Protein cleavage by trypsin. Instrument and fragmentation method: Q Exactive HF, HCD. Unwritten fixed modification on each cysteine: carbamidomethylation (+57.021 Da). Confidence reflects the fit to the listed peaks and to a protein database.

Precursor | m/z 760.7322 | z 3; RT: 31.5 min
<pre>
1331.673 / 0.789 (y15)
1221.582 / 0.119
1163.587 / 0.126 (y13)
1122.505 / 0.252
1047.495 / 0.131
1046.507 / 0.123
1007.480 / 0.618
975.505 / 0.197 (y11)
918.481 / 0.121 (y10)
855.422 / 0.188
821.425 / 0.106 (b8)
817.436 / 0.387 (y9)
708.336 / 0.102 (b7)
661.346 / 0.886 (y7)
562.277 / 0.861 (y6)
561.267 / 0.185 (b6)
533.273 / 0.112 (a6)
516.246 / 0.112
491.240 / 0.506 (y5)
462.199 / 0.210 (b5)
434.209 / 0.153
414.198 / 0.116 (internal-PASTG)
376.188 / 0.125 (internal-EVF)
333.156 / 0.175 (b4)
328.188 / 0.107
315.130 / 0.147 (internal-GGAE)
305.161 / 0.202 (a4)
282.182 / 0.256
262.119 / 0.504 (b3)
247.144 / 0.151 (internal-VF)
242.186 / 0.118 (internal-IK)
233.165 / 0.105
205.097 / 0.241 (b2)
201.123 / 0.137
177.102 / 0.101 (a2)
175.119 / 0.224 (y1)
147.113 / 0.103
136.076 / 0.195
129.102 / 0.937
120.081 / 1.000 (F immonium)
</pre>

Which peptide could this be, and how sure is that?
FGGAEVFIKPASTGTGVVAGGAMR
How sure: high

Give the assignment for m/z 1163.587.
m/z 1163.587: y13, the last 13 residues (STGTGVVAGGAMR), charge 1+.

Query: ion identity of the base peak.
Assignment for m/z 120.081: F immonium, i.e. the immonium ion of phenylalanine.

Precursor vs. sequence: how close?
+0.7 ppm, based on a calculated m/z of 760.7317.